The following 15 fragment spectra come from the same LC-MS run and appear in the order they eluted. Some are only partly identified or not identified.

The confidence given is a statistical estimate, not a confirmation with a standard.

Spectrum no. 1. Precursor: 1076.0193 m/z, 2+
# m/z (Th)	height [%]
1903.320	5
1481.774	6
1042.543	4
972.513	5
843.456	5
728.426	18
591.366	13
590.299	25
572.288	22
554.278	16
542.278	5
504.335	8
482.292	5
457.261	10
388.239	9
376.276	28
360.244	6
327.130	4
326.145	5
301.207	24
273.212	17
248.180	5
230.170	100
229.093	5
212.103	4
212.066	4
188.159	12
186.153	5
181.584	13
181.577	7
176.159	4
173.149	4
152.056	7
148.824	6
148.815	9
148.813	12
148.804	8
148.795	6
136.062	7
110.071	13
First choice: [TMT6plex]-ASS[Phospho]DPNNLAGADHSQK[TMT6plex] as its M+1 isotope (0.98)
Molecular formula: C80[13C]8H143N24[15N]2O34P | Monoisotopic mass: 2149.0207 Da | Matched intensity: 61% | Bond coverage: 8 of 15 | Order not fixed by the main ion series: S3-L8, A9-A11
Labelled peaks: Imm-H (110.071) | intact tag (230.170) | a1 (273.212) | b1 (301.207) | PNN internal (326.145) | DPN internal (327.130) | a2 (360.244) | y1 (376.276) | b2 (388.239) | b3-H3PO4 (457.261) | y2 (504.335) | b4-H3PO4 (572.288) | y3 (591.366) | y4 (728.426) | y5 (843.456) | y8 (1042.543)

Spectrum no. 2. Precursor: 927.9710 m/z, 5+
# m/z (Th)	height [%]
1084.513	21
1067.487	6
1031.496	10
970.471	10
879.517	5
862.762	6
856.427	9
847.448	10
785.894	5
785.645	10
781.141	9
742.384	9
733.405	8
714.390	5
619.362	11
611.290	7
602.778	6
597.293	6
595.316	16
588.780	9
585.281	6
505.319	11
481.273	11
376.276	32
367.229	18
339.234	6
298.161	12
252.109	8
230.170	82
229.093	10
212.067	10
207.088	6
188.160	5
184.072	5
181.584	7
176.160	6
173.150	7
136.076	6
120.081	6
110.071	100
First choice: [TMT6plex]-HNNFNNNHMNNYNGHNNNNNDDDDNGDHS[Phospho]DNNNEK[TMT6plex] as its M+2 isotope (0.85)
Molecular formula: C173[13C]8H260N63[15N]2O76PS | Monoisotopic mass: 4632.8146 Da | Matched intensity: 80% | Bond coverage: 13 of 34 | Order not fixed by the main ion series: M9-D30
Labelled peaks: Imm-H (110.071) | Imm-F (120.081) | Imm-Y (136.076) | NN internal (229.093) | intact tag (230.170) | NH internal (252.109) | b3++ (298.161) | a1 (339.234) | b1 (367.229) | y1 (376.276) | b2 (481.273) | y2 (505.319) | b3 (595.316) | b8-NH3++ (602.778) | b8++ (611.290) | y3 (619.362) | a4 (714.390) | y4 (733.405) | b4 (742.384) | y5 (847.448) | b5 (856.427) | b6 (970.471) | y7-H3PO4 (1031.496) | b7-NH3 (1067.487) | b7 (1084.513)

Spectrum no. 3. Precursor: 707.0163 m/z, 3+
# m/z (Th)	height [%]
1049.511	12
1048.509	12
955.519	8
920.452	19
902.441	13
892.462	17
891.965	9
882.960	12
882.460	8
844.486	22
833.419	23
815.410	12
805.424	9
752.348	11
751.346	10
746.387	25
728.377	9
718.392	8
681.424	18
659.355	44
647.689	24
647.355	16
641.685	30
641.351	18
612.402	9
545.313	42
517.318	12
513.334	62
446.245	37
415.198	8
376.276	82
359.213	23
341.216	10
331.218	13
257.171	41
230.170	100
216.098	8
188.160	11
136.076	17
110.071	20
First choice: [TMT6plex]-ESVNSSSQQYS[Phospho]VHK[TMT6plex] as its M+1 isotope (0.99)
Molecular formula: C81[13C]8H143N22[15N]2O33P | Monoisotopic mass: 2117.0196 Da | Matched intensity: 83% | Bond coverage: 11 of 13 | Order not fixed by the main ion series: Q9-S11
Labelled peaks: Imm-H (110.071) | Imm-Y (136.076) | SQ internal (216.098) | intact tag (230.170) | y2++ (257.171) | a1 (331.218) | y4-H3PO4++ (341.216) | b1 (359.213) | y1 (376.276) | b2 (446.245) | y2 (513.334) | a3 (517.318) | b3 (545.313) | y3 (612.402) | b4-H2O (641.351) | b4 (659.355) | y4-H3PO4 (681.424) | a5 (718.392) | b5-H2O (728.377) | b5 (746.387) | a6 (805.424) | b6-H2O (815.410) | b6 (833.419) | y5-H3PO4 (844.486) | a7 (892.462) | b7-H2O (902.441) | b7 (920.452) | b8 (1048.509) | b8 iso1 (1049.511)

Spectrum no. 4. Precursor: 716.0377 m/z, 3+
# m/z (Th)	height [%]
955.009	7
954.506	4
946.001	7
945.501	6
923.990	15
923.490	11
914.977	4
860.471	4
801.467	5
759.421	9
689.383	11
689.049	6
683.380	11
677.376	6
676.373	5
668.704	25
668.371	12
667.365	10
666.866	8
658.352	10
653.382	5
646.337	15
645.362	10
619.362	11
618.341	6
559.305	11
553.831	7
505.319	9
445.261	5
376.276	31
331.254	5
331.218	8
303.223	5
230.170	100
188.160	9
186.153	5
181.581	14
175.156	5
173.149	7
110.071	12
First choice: [TMT6plex]-TNNSITRETS[Phospho]LNEK[TMT6plex] as its M+1 isotope (0.90); [TMT6plex]-TNNSITRET[Phospho]SLNEK[TMT6plex] as its M+1 isotope (0.10)
Too few site-determining ions to place the modification firmly.
Molecular formula: C80[13C]8H152N23[15N]2O34P | Monoisotopic mass: 2144.0880 Da | Matched intensity: 48% | Bond coverage: 9 of 13 | Order not fixed by the main ion series: R7-L11
Labelled peaks under the best match: intact tag (230.170) | a1 (303.223) | b1 (331.218) | y1 (376.276) | b2 (445.261) | y2 (505.319) | b3 (559.305) | a4 (618.341) | y3 (619.362) | b4 (646.337) | b5 (759.421) | y5-H3PO4 (801.467) | b6 (860.471)

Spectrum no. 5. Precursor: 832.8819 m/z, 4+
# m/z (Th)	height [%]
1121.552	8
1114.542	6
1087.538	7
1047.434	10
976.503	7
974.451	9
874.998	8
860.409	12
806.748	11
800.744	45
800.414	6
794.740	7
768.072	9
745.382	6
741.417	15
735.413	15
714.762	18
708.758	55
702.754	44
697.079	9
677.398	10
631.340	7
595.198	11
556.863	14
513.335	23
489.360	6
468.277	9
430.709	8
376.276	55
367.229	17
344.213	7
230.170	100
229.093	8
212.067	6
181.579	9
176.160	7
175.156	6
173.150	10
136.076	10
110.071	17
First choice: [TMT6plex]-HTYNDNVS[Phospho]N[Deamidated]NVSNNNNIQGEYNHK[TMT6plex] (0.15); [TMT6plex]-HTYNDNVS[Phospho]NNVSNNN[Deamidated]NIQGEYNHK[TMT6plex] (0.15); [TMT6plex]-HTYNDNVS[Phospho]NNVSN[Deamidated]NNNIQGEYNHK[TMT6plex] (0.15); [TMT6plex]-HTYNDNVS[Phospho]NNVSNN[Deamidated]NNIQGEYNHK[TMT6plex] (0.10)
Labelled peaks under the best match: Imm-H (110.071) | Imm-Y (136.076) | intact tag (230.170) | b1 (367.229) | y1 (376.276) | b5++ (430.709) | b2 (468.277) | y2 (513.335) | b3 (631.340) | b4 (745.382) | b5 (860.409) | b6 (974.451) | y6 (976.503) | b16-H2O++ (1047.434) | y7-NH3 (1087.538)

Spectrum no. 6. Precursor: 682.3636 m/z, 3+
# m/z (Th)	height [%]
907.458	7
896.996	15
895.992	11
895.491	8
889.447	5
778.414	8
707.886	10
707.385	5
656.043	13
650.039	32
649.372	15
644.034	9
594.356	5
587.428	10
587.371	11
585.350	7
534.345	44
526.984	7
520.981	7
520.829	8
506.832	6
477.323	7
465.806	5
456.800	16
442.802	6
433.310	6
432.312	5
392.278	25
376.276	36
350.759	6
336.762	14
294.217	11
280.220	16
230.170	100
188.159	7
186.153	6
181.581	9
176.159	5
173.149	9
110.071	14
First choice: no confident match

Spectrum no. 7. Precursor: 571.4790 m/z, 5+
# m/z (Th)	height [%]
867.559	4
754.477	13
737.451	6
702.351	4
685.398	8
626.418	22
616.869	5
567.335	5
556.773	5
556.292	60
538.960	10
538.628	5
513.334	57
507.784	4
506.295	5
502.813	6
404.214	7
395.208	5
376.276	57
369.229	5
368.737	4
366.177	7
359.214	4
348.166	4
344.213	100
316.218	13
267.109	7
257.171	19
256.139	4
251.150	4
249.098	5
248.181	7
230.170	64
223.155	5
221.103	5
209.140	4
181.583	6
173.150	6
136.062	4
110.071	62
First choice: [TMT6plex]-NPDIS[Phospho]NTS[Phospho]QHHVEHIQIHK[TMT6plex] as its M+1 isotope (0.50); [TMT6plex]-NPDIS[Phospho]NT[Phospho]SQHHVEHIQIHK[TMT6plex] as its M+1 isotope (0.30); [TMT6plex]-NPDISNT[Phospho]S[Phospho]QHHVEHIQIHK[TMT6plex] as its M+1 isotope (0.15)
Too few site-determining ions to place the modification firmly.
Labelled peaks under the best match: Imm-H (110.071) | HI-CO internal (223.155) | intact tag (230.170) | EH-H2O internal (249.098) | HI internal (251.150) | y2++ (257.171) | EH internal (267.109) | a1 (316.218) | b1 (344.213) | HVE-H2O internal (348.166) | HVE internal (366.177) | y4-NH3++ (369.229) | y1 (376.276) | y6++ (502.813) | y2 (513.334) | b3 (556.292) | y7++ (567.335) | y8++ (616.869) | y3 (626.418) | y9++ (685.398) | y4-NH3 (737.451) | y4 (754.477) | y5 (867.559)

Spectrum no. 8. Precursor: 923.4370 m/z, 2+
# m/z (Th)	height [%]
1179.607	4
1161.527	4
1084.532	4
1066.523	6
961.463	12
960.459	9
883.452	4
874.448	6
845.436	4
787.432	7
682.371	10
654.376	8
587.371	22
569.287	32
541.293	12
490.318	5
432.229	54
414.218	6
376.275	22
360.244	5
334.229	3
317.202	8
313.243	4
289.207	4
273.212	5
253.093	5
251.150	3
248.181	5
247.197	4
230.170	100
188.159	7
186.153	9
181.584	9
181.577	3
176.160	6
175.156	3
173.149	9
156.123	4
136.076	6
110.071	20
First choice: [TMT6plex]-SDHIYDMS[Phospho]PNK[TMT6plex] as its M+1 isotope (0.99)
Molecular formula: C71[13C]8H124N17[15N]2O27PS | Monoisotopic mass: 1843.8581 Da | Matched intensity: 77% | Bond coverage: 9 of 10 | Order not fixed by the main ion series: M7-S8
Labelled peaks: Imm-H (110.071) | Imm-Y (136.076) | intact tag (230.170) | HI internal (251.150) | DH internal (253.093) | a1 (289.207) | b1 (317.202) | y1 (376.275) | b2-H2O (414.218) | b2 (432.229) | y2 (490.318) | a3 (541.293) | b3 (569.287) | y3 (587.371) | a4 (654.376) | b4 (682.371) | y5-H3PO4 (787.432) | b5 (845.436) | b6 (960.459) | b6 iso1 (961.463)

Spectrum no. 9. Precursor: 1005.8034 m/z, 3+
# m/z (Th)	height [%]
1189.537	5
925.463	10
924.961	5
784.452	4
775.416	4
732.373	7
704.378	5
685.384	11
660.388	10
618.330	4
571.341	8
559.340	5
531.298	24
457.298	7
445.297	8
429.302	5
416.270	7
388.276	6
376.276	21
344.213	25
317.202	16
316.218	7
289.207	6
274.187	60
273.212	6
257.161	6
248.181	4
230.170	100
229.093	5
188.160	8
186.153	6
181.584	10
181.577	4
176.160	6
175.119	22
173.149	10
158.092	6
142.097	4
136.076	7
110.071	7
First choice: [TMT6plex]-NINNVNNINRNDNINS[Phospho]SNEYDVR as its M+1 isotope (0.40); [TMT6plex]-NINNVNNINRNDNINSS[Phospho]NEYDVR as its M+1 isotope (0.35); [TMT6plex]-NINNVNNINRNDNINSSNEY[Phospho]DVR as its M+1 isotope (0.10)
Too few site-determining ions to place the modification firmly.
Labelled peaks under the best match: Imm-Y (136.076) | y1-NH3 (158.092) | y1 (175.119) | intact tag (230.170) | y2-NH3 (257.161) | y2 (274.187) | a1 (316.218) | b1 (344.213) | a2 (429.302) | b2 (457.298) | b3 (571.341) | b4 (685.384) | b5 (784.452)

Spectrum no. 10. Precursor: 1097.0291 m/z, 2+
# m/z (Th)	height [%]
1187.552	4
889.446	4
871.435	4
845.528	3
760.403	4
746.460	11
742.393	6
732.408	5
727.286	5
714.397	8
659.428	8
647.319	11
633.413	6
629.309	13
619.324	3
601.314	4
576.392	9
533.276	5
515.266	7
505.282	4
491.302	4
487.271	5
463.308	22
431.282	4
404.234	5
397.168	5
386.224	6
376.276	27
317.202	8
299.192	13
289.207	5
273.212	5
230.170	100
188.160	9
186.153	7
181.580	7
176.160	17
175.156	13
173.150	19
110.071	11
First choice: [TMT6plex]-SSENIQ[Deamidated]S[Phospho]NNVSM[Oxidation]ISK[TMT6plex] (0.75)
Labelled peaks: intact tag (230.170) | a1 (289.207) | b1 (317.202) | y1 (376.276) | b2-H2O (386.224) | b2 (404.234) | y2 (463.308) | a3 (505.282) | b3-H2O (515.266) | b3 (533.276) | y3 (576.392) | a4 (619.324) | b4-H2O (629.309) | b4 (647.319) | y4-CH4SO (659.428) | a5 (732.408) | b5-H2O (742.393) | y5-CH4SO (746.460) | b5 (760.403) | y6-CH4SO (845.528) | b6-H2O (871.435) | b6 (889.446)

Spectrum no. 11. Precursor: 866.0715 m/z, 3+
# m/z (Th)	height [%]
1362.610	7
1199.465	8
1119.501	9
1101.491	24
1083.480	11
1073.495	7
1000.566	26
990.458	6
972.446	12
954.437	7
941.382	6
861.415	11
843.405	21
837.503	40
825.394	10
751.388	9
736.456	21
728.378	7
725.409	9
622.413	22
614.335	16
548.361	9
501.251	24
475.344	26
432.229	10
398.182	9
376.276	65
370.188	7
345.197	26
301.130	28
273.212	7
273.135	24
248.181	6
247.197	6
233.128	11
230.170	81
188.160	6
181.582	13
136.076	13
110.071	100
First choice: [TMT6plex]-N[Deamidated]S[Phospho]SINDEEPYHYTNFVK[TMT6plex] (0.75)
Labelled peaks: Imm-H (110.071) | Imm-Y (136.076) | intact tag (230.170) | YH-CO internal (273.135) | YH internal (301.130) | b1 (345.197) | y1 (376.276) | PYH internal (398.182) | y2 (475.344) | b3-H3PO4 (501.251) | b4-H3PO4 (614.335) | y3 (622.413) | b5-H3PO4 (728.378) | y4 (736.456) | y5 (837.503) | b6-H3PO4 (843.405) | b6 (941.382) | b7-H3PO4 (972.446) | y6 (1000.566) | b8-H3PO4 (1101.491) | b8 (1199.465)

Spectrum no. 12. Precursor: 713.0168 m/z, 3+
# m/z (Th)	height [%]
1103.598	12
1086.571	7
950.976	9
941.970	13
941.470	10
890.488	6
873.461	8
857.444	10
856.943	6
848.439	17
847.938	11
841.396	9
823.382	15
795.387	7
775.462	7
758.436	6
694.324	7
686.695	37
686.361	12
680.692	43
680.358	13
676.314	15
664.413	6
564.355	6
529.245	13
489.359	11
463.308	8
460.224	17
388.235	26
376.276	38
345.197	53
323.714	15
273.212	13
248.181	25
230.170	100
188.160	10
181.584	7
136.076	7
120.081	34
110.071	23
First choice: [TMT6plex]-N[Deamidated]DS[Phospho]FFINVDENRK[TMT6plex] (0.90)
Molecular formula: C85[13C]8H144N21[15N]2O32P | Monoisotopic mass: 2136.0294 Da | Matched intensity: 60% | Bond coverage: 7 of 12 | Order not fixed by the main ion series: S3-I6, N7-V8, N11-R12
Labelled peaks: Imm-F (120.081) | intact tag (230.170) | y3++ (323.714) | b1 (345.197) | y1 (376.276) | y4++ (388.235) | b2 (460.224) | b3-H3PO4 (529.245) | b4-H3PO4 (676.314) | precursor-H3PO4+++ (680.358) | y4-NH3 (758.436) | y4 (775.462) | b5-H3PO4 (823.382) | y12-H3PO4++ (847.938) | y12-H3PO4++ iso1 (848.439) | y5-NH3 (873.461) | y5 (890.488) | y7-NH3 (1086.571) | y7 (1103.598)

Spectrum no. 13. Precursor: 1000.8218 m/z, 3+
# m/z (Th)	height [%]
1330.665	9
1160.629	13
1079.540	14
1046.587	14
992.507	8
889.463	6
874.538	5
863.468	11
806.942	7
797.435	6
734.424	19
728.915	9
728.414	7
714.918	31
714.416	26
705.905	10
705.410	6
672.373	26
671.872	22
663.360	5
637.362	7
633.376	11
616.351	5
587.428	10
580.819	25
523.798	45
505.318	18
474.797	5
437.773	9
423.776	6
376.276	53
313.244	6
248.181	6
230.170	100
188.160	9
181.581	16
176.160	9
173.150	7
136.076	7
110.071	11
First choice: [TMT6plex]-K[TMT6plex]ASEGDNIS[Phospho]LSS[Phospho]LSEETQEK[TMT6plex] as its M+1 isotope (0.55); [TMT6plex]-K[TMT6plex]ASEGDNIS[Phospho]LS[Phospho]SLSEETQEK[TMT6plex] as its M+1 isotope (0.45)
Too few site-determining ions to place the modification firmly.
Labelled peaks under the best match: intact tag (230.170) | y1 (376.276) | b4++ (437.773) | y2 (505.318) | b6++ (523.798) | b7++ (580.819) | b1 (587.428) | y3-NH3 (616.351) | y3 (633.376) | b8++ (637.362) | b9-H3PO4++ (671.872) | b9-H3PO4++ iso1 (672.373) | b10-H3PO4++ (728.414) | b10-H3PO4++ iso1 (728.915) | y4 (734.424) | y5 (863.468) | b4 (874.538) | y6 (992.507) | b6 (1046.587) | y7 (1079.540) | b7 (1160.629)

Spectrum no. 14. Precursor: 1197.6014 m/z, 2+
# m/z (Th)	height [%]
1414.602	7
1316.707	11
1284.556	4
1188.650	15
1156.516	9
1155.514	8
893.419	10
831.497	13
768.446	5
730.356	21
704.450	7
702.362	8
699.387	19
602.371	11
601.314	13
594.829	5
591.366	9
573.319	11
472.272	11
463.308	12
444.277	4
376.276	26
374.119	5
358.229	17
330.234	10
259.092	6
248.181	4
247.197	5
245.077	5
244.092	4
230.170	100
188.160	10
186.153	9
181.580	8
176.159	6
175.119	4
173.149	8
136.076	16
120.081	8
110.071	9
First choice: [TMT6plex]-QNEEYFDEEYIIQSK[TMT6plex] as its M+1 isotope (0.99)
Molecular formula: C102[13C]8H163N21[15N]2O36 | Monoisotopic mass: 2392.1840 Da | Matched intensity: 65% | Bond coverage: 11 of 14 | Order not fixed by the main ion series: F6-D7, E9-I11
Labelled peaks: Imm-F (120.081) | Imm-Y (136.076) | intact tag (230.170) | a1 (330.234) | b1 (358.229) | DEE internal (374.119) | y1 (376.276) | a2 (444.277) | y2 (463.308) | b2 (472.272) | a3 (573.319) | y3 (591.366) | b3 (601.314) | a4 (702.362) | y4 (704.450) | b4 (730.356) | b5 (893.419) | b7 (1155.514) | b7 iso1 (1156.516) | b8 (1284.556)

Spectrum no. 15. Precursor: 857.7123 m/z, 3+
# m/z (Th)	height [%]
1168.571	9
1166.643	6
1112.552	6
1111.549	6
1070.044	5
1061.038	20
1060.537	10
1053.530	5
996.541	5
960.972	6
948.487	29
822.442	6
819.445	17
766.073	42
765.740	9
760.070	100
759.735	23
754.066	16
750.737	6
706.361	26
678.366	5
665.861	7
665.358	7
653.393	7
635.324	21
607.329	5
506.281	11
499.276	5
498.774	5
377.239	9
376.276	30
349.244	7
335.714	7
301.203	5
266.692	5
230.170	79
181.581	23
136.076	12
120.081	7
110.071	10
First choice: [TMT6plex]-FEEALEYGIS[Phospho]QES[Phospho]S[Phospho]RK[TMT6plex] (0.95)
Molecular formula: C97[13C]8H168N23[15N]2O43P3 | Monoisotopic mass: 2570.1150 Da | Matched intensity: 47% | Bond coverage: 10 of 15 | Order not fixed by the main ion series: I9-S14
Labelled peaks: Imm-F (120.081) | Imm-Y (136.076) | intact tag (230.170) | y2++ (266.692) | y3-H3PO4++ (301.203) | a1 (349.244) | y1 (376.276) | b1 (377.239) | b2 (506.281) | a3 (607.329) | b3 (635.324) | a4 (678.366) | b4 (706.361) | b5 (819.445) | b6 (948.487) | b7 (1111.549) | b7 iso1 (1112.552) | b8 (1168.571)

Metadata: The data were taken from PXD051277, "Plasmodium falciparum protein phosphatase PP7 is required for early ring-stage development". Organism of origin: Plasmodium falciparum 3D7. Sample conditions: strain: 3D7 DiCre PP7-HA:loxP; material: schizonts (saponin-lysed parasite pellet); medium: RPMI 1640 with Albumax II in human erythrocytes; extract: SMOAC phosphopeptide enrichment, basic reversed-phase fractionation; tmt channels: vehicle (DMSO) vs rapamycin-induced PP7 disruption, 5 each; fraction: fraction 4. Proteins were proteolysed with trypsin. How were the spectra acquired? On Orbitrap Eclipse, using HCD.